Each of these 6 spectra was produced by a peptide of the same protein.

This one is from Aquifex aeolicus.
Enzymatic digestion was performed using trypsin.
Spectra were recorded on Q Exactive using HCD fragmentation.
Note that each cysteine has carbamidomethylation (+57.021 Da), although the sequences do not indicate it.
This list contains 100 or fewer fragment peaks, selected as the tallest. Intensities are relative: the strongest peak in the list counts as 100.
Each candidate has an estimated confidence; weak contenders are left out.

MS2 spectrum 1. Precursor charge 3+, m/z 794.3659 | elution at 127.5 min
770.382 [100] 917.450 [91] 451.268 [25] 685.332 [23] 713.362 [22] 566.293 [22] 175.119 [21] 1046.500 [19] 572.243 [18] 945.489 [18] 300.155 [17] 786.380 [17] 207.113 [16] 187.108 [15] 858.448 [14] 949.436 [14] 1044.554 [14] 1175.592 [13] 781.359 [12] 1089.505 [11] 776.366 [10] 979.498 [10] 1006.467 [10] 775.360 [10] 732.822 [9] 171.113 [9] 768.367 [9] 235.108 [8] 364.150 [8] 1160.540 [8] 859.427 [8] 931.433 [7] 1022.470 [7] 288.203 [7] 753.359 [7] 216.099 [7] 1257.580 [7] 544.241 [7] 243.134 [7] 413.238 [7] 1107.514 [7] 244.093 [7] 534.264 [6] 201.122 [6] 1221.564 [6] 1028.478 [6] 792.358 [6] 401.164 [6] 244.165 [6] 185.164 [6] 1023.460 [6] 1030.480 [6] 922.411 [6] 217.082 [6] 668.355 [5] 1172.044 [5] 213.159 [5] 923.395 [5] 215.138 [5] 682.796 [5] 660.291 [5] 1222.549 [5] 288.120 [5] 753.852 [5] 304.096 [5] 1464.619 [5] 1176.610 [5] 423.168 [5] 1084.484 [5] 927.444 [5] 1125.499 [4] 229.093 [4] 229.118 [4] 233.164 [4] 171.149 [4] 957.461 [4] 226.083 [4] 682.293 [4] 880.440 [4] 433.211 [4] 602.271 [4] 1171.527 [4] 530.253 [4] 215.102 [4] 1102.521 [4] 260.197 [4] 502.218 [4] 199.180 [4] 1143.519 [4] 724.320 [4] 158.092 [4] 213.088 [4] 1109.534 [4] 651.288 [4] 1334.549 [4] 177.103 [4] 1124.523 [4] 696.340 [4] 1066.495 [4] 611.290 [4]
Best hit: AYEAHITYGTNNEFGFDYLR
Assignment confidence: confident, 99%
Assigned peaks: {"770.38": "y6", "917.45": "y7", "451.27": "y3", "685.33": "b6", "713.36": "y5", "566.29": "y4", "175.12": "y1", "1046.50": "y8", "572.24": "b5", "786.38": "b7", "207.11": "a2", "949.44": "b8", "1089.51": "b10-H2O", "1006.47": "b9", "732.82": "b13 2+", "768.37": "b7-H2O", "235.11": "b2", "364.15": "b3", "1160.54": "y9", "931.43": "b8-H2O", "288.20": "y2", "753.36": "y6-NH3", "216.10": "internal TN", "1107.51": "b10", "244.09": "internal NE", "1221.56": "b11", "1028.48": "y8-H2O", "215.14": "internal IT", "229.09": "internal NN", "226.08": "internal NE-H2O", "602.27": "b11-H2O 2+", "1143.52": "y9-NH3", "724.32": "b13-NH3 2+", "158.09": "y1-NH3", "696.34": "y5-NH3"}

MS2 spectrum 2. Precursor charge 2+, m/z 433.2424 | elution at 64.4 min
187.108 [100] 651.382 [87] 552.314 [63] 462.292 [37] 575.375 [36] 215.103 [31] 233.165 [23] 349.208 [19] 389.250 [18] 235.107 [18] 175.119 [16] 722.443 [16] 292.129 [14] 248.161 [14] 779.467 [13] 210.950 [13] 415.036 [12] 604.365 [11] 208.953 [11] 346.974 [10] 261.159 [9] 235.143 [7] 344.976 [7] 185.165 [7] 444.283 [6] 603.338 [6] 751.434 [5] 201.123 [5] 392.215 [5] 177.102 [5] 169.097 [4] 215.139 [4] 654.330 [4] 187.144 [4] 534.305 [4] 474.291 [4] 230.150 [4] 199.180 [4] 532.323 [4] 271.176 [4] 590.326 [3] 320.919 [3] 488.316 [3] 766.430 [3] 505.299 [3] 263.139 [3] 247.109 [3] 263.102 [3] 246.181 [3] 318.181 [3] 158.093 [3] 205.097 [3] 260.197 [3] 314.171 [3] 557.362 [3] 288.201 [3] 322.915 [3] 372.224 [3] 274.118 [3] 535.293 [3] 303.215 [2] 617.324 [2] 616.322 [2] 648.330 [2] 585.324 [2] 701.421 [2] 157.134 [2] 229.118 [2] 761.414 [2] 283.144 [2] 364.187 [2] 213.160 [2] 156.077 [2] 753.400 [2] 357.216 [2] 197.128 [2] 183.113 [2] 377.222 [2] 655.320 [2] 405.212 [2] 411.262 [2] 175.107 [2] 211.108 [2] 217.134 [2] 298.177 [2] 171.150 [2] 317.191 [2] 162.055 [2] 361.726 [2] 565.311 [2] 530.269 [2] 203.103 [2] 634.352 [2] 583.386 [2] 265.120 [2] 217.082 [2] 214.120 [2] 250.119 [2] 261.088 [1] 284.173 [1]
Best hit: DVVYTLR
Assignment confidence: confident, 99%
Assigned peaks: {"187.11": "a2", "651.38": "y5", "552.31": "y4", "215.10": "b2", "389.25": "y3", "175.12": "y1", "235.14": "internal VY-CO", "215.14": "internal TL", "187.14": "internal TL-CO", "534.31": "y4-H2O", "271.18": "y2-NH3", "263.14": "internal VY", "247.11": "internal YT-H2O", "158.09": "y1-NH3", "314.17": "b3", "288.20": "y2", "372.22": "y3-NH3", "364.19": "internal VYT", "197.13": "internal TL-H2O", "317.19": "y5-H2O 2+", "634.35": "y5-NH3", "265.12": "internal YT"}
Likely co-fragmented peptide: SGFILTTK [z=2] - y2 248.16, b3 292.13, y3 349.21, b4 405.21, y4 462.29, y5 575.38, y6 722.44, y7 779.47

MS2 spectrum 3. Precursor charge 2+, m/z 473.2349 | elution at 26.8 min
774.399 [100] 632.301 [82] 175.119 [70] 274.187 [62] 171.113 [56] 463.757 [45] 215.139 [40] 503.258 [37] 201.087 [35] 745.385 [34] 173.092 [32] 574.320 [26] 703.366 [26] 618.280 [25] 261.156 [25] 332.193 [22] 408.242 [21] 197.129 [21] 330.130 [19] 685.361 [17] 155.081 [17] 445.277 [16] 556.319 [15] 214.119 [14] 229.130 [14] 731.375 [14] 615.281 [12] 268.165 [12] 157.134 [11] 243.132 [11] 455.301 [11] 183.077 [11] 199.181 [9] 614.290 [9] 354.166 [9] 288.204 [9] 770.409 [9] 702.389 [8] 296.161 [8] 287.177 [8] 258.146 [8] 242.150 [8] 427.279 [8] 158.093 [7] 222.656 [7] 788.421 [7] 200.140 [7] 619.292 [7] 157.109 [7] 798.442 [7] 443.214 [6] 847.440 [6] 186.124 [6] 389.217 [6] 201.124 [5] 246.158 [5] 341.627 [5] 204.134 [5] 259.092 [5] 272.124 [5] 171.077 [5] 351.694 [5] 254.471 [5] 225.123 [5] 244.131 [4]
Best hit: EAIENDVR
Assignment confidence: confident, 99%
Assigned peaks: {"632.30": "y5", "175.12": "y1", "274.19": "y2", "503.26": "y4", "201.09": "b2", "745.39": "y6", "173.09": "a2", "183.08": "b2-H2O", "614.29": "y5-H2O", "296.16": "b3-H2O", "158.09": "y1-NH3", "157.11": "y1-H2O", "443.21": "b4", "389.22": "y3"}
Likely co-fragmented peptide: AVAEEIANK [z=2] - b2 171.11, b3 242.15, y2 261.16, y3 332.19, y4 445.28, y5 574.32, y6 703.37, y7 774.40

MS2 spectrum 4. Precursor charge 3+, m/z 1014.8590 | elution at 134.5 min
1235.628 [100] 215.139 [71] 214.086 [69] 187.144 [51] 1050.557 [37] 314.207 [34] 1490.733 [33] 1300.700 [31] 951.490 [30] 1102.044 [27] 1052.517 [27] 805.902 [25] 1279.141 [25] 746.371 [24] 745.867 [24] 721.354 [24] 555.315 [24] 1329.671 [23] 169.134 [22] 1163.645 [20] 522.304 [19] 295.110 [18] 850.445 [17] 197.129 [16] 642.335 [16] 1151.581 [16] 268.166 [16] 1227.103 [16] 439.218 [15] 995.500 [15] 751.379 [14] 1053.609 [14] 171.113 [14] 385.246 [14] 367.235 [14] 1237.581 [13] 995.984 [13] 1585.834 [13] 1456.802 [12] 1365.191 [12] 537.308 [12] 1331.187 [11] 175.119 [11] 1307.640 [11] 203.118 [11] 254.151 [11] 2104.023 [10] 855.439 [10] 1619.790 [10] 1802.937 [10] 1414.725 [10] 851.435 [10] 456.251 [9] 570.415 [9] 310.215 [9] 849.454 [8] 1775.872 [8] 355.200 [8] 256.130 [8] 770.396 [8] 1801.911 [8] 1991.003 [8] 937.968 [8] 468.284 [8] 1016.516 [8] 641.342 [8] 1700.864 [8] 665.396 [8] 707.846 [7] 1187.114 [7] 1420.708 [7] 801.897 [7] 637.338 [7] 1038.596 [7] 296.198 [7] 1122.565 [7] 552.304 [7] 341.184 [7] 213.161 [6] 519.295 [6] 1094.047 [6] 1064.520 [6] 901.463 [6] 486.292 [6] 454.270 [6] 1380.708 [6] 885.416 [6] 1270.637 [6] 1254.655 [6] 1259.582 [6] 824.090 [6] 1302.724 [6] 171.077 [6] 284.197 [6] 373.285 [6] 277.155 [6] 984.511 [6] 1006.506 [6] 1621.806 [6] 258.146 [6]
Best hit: TLVATSPAVVNGMTDEGVHIVTVNDYLAR
Assignment confidence: confident, 99%
Assigned peaks: {"1235.63": "y23 2+", "215.14": "b2", "187.14": "a2", "1050.56": "y9", "314.21": "b3", "1300.70": "y11", "951.49": "y8", "1102.04": "y20 2+", "1052.52": "y19 2+", "1279.14": "y24 2+", "555.32": "b6-H2O", "1329.67": "y25 2+", "1163.65": "y10", "522.30": "y4", "850.45": "y7", "197.13": "b2-H2O", "642.34": "y11-NH3 2+", "1151.58": "y21 2+", "268.17": "internal PAV", "1227.10": "y23-NH3 2+", "995.50": "y18 2+", "751.38": "y6", "1053.61": "b11", "171.11": "internal VA", "385.25": "b4", "367.24": "b4-H2O", "1585.83": "y14", "1456.80": "y13", "1365.19": "y26 2+", "175.12": "y1", "2104.02": "y19", "1414.73": "y27 2+", "355.20": "internal SPAV", "256.13": "internal SPA", "1801.91": "y16", "468.28": "b5-H2O", "1700.86": "y15", "1187.11": "y22 2+", "637.34": "y5", "296.20": "b3-H2O", "213.16": "internal LV", "901.46": "y16 2+", "486.29": "b5", "1270.64": "y24-NH3 2+", "284.20": "internal LVA", "277.16": "internal YL"}
Likely co-fragmented peptide: FM(ox)PVVGPFGAGHQVVSYDVLYGVEPGVCEVKPGQEYK [z=4] - b2 295.11, y3 439.22, y6 721.35, y7 849.45, y13 1490.73, y16 1775.87

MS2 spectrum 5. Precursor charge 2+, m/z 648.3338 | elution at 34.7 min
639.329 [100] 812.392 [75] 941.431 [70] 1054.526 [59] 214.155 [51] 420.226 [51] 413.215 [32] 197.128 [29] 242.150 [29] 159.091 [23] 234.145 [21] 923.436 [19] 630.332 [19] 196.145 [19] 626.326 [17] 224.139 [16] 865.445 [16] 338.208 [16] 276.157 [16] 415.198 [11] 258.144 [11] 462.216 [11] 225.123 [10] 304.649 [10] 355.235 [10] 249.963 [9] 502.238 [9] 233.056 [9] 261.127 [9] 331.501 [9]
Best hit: QLLEGENVHEK
Assignment confidence: confident, 99%
Assigned peaks: {"639.33": "prec-H2O 2+", "812.39": "y7", "941.43": "y8", "1054.53": "y9", "214.16": "a2", "413.22": "y3", "242.15": "b2", "626.33": "y5", "224.14": "b2-H2O", "865.45": "b8-H2O", "338.21": "b3-NH3", "276.16": "y2", "258.14": "y2-H2O", "462.22": "y8-H2O 2+", "225.12": "b2-NH3", "355.24": "b3"}

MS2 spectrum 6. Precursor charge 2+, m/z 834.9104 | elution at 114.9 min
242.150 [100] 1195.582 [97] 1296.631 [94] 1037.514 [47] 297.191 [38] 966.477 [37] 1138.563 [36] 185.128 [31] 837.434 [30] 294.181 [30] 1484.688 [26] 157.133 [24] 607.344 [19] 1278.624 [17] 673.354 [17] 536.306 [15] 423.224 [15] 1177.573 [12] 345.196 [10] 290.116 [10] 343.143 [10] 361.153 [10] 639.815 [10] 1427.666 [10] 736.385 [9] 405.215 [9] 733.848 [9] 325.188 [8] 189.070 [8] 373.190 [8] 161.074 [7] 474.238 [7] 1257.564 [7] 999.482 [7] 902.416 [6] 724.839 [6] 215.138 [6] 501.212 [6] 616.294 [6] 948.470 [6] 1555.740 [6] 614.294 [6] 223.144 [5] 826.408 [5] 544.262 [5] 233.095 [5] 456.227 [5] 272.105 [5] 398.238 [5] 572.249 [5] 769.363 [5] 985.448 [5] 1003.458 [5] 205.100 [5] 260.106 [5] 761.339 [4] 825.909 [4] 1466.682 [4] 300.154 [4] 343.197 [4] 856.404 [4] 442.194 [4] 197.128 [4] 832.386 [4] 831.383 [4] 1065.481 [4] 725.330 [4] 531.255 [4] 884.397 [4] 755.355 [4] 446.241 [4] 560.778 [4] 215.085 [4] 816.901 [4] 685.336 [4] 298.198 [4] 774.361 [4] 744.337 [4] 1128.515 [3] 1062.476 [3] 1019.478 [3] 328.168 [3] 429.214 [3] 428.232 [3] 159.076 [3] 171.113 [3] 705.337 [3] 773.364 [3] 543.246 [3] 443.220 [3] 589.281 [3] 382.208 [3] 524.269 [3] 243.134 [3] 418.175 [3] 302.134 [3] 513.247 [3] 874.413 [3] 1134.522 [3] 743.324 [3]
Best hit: LAGMTGTAETEALEFK
Assignment confidence: confident, 99%
Assigned peaks: {"242.15": "b3", "1195.58": "y11", "1296.63": "y12", "1037.51": "y9", "966.48": "y8", "1138.56": "y10", "185.13": "b2", "837.43": "y7", "294.18": "y2", "1484.69": "y14", "157.13": "a2", "607.34": "y5", "1278.62": "y12-H2O", "536.31": "y4", "423.22": "y3", "1177.57": "y11-H2O", "345.20": "a4", "290.12": "internal GMT", "361.15": "internal AGMT", "639.82": "y12-H2O 2+", "1427.67": "y13", "736.39": "y6", "405.22": "y3-H2O", "733.85": "y14-H2O 2+", "189.07": "internal GM", "373.19": "b4", "161.07": "internal GM-CO", "474.24": "b5", "948.47": "y8-H2O", "1555.74": "y15", "614.29": "b7-H2O", "826.41": "prec-H2O 2+ M+1", "233.10": "internal MT", "456.23": "b5-H2O", "272.11": "internal GMT-H2O", "769.36": "y15-H2O 2+", "205.10": "internal MT-CO", "260.11": "internal AGM", "825.91": "prec-H2O 2+", "1466.68": "y14-H2O", "832.39": "b9", "531.26": "b6", "446.24": "a5", "560.78": "y10-H2O 2+", "215.09": "internal MT-H2O", "685.34": "b8-H2O", "1062.48": "b11", "159.08": "internal TG", "705.34": "y13-H2O 2+", "302.13": "internal TAE", "513.25": "b6-H2O"}
Likely co-fragmented peptide: ELGLEEYYPDNVTK [z=2] - b2 243.13, b3 300.15, y6 673.35, y8 999.48, y9 1128.52, y10 1257.56

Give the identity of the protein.
Protein translocase subunit SecA (secA, O67718).

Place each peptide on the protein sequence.
TLVATSPAVVNGMTDEGVHIVTVNDYLAR (118-146), EAIENDVR (185-192), AYEAHITYGTNNEFGFDYLR (229-248), LAGMTGTAETEALEFK (430-445), DVVYTLR (752-758), QLLEGENVHEK (760-770).

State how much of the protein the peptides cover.
91 of 984 amino acid residues (9%).